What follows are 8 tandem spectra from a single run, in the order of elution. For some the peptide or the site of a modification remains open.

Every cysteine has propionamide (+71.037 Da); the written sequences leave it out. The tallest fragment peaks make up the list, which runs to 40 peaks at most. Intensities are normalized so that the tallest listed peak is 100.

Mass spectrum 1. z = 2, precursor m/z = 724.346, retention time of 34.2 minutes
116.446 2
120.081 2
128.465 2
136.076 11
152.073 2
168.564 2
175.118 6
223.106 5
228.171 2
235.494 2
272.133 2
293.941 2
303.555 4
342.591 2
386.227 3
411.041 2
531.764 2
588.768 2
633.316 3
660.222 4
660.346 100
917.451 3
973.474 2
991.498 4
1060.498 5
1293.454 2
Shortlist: unidentified

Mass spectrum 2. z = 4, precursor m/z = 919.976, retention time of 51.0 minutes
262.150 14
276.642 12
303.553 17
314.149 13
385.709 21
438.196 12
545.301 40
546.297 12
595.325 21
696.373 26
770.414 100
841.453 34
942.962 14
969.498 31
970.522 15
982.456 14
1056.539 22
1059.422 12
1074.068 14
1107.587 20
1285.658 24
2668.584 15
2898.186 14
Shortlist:
1) GAGQPLATPSVQPSLQPAHPVLPQM[Oxidation]TSQAPQPSVSR via the M+1 peak - very low
2) GAGQPLATPSVQPSLQPAHPVLPQ[Deamidated]M[Oxidation]TSQAPQPSVSR - very low
3) GAGQPLATPSVQPSLQ[Deamidated]PAHPVLPQM[Oxidation]TSQAPQPSVSR - very low
Deamidation and a 13C precursor both add about 1 Da.
From protein: peptidylprolyl isomerase (FKBP15, A0AAA9TG77)
Peak annotations (first sequence): 262.150 (y2), 314.149 (b4), 385.709 (y7²⁺), 545.301 (y5), 595.325 (b7), 696.373 (b8), 770.414 (y7), 841.453 (y8), 969.498 (y9), 1056.539 (y10), 1074.068 (b22²⁺), 1107.587 (b12)

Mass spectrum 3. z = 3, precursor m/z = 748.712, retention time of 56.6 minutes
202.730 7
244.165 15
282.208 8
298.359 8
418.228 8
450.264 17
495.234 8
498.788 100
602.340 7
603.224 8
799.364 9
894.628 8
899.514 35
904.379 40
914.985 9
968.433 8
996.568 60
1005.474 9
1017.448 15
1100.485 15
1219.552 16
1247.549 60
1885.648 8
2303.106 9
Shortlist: no confident match

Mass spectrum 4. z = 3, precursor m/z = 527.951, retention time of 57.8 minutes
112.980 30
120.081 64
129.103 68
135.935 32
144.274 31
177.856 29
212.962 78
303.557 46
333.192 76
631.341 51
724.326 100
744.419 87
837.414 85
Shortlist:
1) SKVTSQLIDFEWK via the M+1 peak - high
Modifications: none; From protein: COMM domain-containing protein 6 (COMMD6, Q2KIY0)
Peak annotations: 120.081 (imm F), 129.103 (y1-H2O), 333.192 (y2), 631.341 (b6), 724.326 (y5), 744.419 (b7), 837.414 (y6)

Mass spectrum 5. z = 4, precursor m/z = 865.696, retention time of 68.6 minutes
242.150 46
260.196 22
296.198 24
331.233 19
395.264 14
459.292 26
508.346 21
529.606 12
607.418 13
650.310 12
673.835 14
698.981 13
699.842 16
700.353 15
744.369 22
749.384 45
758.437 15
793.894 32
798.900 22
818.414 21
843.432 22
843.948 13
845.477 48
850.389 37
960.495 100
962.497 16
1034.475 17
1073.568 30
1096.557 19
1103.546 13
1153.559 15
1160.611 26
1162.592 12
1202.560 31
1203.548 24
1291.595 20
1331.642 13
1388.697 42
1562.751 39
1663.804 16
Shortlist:
1) LQAEGHLCP[Oxidation]SPAPVVVIVCGGNSIDSGELQALK - very low
2) LQAEGHLCPSP[Oxidation]APVVVIVCGGNSIDSGELQALK - very low
These differ only in where the modification sits.
Peak annotations (first sequence): 242.150 (b2), 260.196 (y2), 296.198 (int. PVV), 331.233 (y3), 395.264 (int. PVVV), 459.292 (y4), 508.346 (int. PVVVI), 607.418 (int. PVVVIV), 744.369 (b14²⁺), 749.384 (b7), 758.437 (y7), 793.894 (b15²⁺), 843.432 (b16²⁺), 845.477 (y8), 960.495 (y9), 1073.568 (y10), 1160.611 (y11), 1202.560 (b11-H2O), 1203.548 (b11-NH3), 1291.595 (b12), 1388.697 (y14), 1562.751 (y15)

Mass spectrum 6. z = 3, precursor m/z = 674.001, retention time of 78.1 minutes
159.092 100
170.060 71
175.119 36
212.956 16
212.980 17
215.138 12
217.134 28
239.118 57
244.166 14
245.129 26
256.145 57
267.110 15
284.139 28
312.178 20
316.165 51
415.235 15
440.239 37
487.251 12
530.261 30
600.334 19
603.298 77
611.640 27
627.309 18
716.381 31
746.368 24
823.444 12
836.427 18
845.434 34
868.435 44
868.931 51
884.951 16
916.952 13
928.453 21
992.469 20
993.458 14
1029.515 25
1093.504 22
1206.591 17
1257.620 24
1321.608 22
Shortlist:
1) WPPFAVDLTM[Oxidation]ELYQHR via the M+1 peak - very high
Modifications: oxidation on M10; From protein: Lysophosphatidic acid phosphatase type 6 (ACP6, A6H757)
Peak annotations: 159.092 (imm W), 175.119 (y1), 215.138 (int. LT), 217.134 (int. PF-CO), 245.129 (int. PF), 256.145 (a2), 284.139 (b2), 312.178 (y2), 316.165 (int. PFA), 415.235 (int. PFAV), 440.239 (y3), 530.261 (int. PFAVD), 603.298 (y4), 611.640 (y15³⁺), 627.309 (int. PPFAVD), 716.381 (y5), 746.368 (y12²⁺), 836.427 (y14-CH4SO²⁺), 845.434 (y6), 868.435 (y14²⁺), 868.931 (y14²⁺ isotope), 884.951 (y15-CH4SO²⁺), 916.952 (y15²⁺), 992.469 (y7), 1029.515 (y8-CH4SO), 1093.504 (y8), 1206.591 (y9), 1257.620 (y10-CH4SO), 1321.608 (y10)

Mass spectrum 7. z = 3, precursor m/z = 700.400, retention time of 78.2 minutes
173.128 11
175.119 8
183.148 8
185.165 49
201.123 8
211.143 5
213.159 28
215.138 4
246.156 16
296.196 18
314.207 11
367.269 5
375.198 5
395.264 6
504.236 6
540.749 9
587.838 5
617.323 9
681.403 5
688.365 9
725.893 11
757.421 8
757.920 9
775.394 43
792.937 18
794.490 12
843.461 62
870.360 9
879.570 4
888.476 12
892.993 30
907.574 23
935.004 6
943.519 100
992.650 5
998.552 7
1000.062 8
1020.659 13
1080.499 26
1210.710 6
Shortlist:
1) VLTVTAIRENLISALEEAR via the M+1 peak - very high
Modifications: none; From protein: Trifunctional purine biosynthetic protein adenosine-3 (GART, Q59A32)
Peak annotations: 173.128 (int. TV-CO), 175.119 (y1), 185.165 (a2), 201.123 (int. TV), 213.159 (b2), 215.138 (int. LT), 246.156 (y2), 296.196 (b3-H2O), 314.207 (b3), 375.198 (y3), 395.264 (b4-H2O), 504.236 (y4), 617.323 (y5), 688.365 (y6), 757.421 (y13²⁺), 757.920 (y13²⁺ isotope), 775.394 (y7), 792.937 (y14²⁺), 843.461 (y15²⁺), 888.476 (y8), 892.993 (y16²⁺), 935.004 (y17-NH3²⁺), 943.519 (y17²⁺), 1000.062 (y18²⁺), 1210.710 (b11)

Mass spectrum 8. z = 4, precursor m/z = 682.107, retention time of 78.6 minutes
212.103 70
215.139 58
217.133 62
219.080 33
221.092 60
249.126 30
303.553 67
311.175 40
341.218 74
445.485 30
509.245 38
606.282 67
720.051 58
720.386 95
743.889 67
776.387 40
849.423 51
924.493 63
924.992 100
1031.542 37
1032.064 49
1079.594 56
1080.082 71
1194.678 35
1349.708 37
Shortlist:
1) YGFQAPNVTFIHGYIEKLEEAGIK via the M+1 peak - low
Peak annotations: 221.092 (b2), 720.051 (y19³⁺), 720.386 (y19³⁺ isotope), 743.889 (y13²⁺), 924.493 (y16²⁺), 924.992 (y16²⁺ isotope), 1031.542 (b18-NH3²⁺), 1079.594 (y19²⁺), 1349.708 (y12)

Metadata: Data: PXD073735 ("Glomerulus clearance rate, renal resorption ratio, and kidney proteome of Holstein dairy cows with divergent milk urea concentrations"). Sampled organism(s): Bos taurus. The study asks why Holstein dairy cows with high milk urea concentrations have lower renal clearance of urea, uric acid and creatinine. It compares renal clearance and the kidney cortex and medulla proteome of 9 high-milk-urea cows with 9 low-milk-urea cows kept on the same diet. Conditions of this sample: strain: German Holstein; material: kidney cortex and medulla; medium: total mixed ration, 15% crude protein. Protease for the digest: trypsin. Spectra were acquired on Q Exactive HF.